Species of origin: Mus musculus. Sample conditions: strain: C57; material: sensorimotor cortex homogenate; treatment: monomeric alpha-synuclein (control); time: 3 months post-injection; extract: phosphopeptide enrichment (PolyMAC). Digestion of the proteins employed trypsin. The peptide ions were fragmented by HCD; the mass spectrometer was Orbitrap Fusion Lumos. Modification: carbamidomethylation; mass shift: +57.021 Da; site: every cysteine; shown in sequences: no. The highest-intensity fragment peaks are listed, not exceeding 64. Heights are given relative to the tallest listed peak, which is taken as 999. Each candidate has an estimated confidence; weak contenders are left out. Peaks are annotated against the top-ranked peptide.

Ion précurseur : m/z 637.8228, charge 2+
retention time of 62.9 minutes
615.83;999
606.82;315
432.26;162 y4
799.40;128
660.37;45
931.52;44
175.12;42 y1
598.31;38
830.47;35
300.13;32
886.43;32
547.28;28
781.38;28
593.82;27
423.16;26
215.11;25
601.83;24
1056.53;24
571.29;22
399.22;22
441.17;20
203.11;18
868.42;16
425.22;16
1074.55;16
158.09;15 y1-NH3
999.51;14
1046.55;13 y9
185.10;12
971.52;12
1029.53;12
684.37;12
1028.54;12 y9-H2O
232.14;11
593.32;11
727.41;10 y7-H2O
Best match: DLWDEAILGSR
Reliability: 45%
Lower-ranked matches: other, 55%